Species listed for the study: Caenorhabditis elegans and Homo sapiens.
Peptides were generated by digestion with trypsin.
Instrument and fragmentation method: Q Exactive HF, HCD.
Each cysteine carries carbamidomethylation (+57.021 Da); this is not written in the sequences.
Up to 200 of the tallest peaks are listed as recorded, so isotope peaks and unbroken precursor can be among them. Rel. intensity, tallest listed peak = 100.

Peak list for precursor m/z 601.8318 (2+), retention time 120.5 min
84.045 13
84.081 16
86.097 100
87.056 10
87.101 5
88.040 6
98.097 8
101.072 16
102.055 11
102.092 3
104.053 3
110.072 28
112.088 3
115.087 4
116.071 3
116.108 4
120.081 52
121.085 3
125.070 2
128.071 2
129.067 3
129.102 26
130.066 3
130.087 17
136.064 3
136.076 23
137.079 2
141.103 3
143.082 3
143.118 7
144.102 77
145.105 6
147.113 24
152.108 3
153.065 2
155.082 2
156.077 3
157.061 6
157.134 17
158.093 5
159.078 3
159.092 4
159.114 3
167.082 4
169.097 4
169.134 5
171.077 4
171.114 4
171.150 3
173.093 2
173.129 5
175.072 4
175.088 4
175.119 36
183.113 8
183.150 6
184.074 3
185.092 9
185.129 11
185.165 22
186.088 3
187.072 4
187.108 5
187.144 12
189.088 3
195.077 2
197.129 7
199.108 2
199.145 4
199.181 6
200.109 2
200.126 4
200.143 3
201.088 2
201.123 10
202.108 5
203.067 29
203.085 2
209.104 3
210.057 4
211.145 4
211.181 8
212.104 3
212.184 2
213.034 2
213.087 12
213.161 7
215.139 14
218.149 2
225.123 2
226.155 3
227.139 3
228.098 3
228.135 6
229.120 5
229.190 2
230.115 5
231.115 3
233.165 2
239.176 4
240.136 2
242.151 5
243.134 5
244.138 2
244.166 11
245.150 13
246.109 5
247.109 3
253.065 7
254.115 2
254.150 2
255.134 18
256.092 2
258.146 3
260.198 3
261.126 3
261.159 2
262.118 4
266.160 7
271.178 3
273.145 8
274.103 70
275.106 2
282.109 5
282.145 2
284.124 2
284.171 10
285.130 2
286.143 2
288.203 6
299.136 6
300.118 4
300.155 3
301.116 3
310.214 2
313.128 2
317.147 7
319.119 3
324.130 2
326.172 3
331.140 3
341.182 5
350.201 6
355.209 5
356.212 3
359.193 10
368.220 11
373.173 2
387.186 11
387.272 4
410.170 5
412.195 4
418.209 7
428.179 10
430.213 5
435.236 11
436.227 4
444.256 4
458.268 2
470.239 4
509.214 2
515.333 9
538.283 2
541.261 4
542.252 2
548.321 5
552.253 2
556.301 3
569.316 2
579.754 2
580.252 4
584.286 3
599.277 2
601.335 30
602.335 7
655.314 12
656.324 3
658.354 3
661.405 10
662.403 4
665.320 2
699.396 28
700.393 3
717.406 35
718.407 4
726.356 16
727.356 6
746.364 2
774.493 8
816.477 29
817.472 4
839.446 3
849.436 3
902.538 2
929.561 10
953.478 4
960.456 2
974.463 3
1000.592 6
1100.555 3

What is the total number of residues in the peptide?
10 residues in total.

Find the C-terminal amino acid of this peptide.
The residue is arginine (R).

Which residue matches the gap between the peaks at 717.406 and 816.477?
The interval measures 99.071 and matches valine (V), residue mass 99.068.

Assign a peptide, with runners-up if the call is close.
{"SDALVW(ox)QVIR": "strong"}

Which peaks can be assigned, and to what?
imm. Q-NH3 (84.05), imm. L/I (86.10), imm. L/I isotope (87.10), imm. D (88.04), imm. Q (101.07), imm. R-NH3 (112.09), y1-NH3+ (158.09), imm. W (159.09), a2+ (175.07), y1+ (175.12), b2+ (203.07), a3+ (246.11), b3-H2O+ (256.09), y2-NH3+ (271.18), b3+ (274.10), b3+ isotope (275.11), y2+ (288.20), int DAL (300.16), a4+ (359.19), b4+ (387.19), y3+ (387.27), int VW(ox)Q (430.21), y4+ (515.33), y5+ (717.41), y5+ isotope (718.41), y6+ (816.48), y7+ (929.56), y8+ (1000.59)

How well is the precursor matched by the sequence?
The m/z calculates to 601.8300, so the error is +2.9 ppm.

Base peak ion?
m/z 86.097 is due to imm. L/I, that is, the immonium ion of leucine or isoleucine.

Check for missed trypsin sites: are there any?
No.

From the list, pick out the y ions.
y1, y2, y3, y4, y5, y6, y7 and y8.